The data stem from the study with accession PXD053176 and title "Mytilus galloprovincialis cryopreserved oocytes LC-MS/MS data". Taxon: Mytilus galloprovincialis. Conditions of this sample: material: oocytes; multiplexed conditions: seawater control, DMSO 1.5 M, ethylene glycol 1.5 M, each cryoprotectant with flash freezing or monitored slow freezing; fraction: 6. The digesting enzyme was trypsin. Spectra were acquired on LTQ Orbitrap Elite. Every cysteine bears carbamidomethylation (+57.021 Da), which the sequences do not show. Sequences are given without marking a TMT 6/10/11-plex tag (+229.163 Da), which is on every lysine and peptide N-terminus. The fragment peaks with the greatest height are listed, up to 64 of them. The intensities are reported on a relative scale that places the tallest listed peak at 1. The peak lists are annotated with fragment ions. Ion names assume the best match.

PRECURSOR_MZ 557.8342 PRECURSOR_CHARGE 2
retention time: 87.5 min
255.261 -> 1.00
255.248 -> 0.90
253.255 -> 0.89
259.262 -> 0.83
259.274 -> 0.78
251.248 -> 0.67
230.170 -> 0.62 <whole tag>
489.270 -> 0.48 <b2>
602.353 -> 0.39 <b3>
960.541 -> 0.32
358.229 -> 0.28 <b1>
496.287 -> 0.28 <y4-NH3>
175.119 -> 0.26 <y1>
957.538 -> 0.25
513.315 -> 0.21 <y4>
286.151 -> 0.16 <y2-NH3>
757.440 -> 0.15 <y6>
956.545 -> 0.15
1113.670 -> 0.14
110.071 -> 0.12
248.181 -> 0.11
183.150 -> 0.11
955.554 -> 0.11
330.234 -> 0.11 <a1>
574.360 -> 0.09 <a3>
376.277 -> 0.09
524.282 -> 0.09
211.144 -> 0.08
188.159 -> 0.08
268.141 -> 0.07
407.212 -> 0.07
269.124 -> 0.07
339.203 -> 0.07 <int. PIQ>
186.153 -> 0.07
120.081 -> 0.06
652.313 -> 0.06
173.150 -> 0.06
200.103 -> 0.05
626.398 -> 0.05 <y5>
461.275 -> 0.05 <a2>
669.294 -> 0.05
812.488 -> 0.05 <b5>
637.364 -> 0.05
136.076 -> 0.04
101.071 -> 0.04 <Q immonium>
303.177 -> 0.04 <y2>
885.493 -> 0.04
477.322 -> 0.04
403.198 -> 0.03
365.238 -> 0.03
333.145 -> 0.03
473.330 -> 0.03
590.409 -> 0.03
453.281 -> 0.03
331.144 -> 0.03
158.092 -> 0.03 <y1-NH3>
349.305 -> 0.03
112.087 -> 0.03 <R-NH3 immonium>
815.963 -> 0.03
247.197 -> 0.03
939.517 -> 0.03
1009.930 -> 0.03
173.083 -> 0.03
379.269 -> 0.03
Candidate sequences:
1. QMIPIQR | 98%
Elemental formula: C46[13C]4H88N13[15N]O12S
Monoisotopic mass: 1113.6531 Da
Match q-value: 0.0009
Neutral mass: 1113.654 Da
Order not shown by the fragments: P4-I5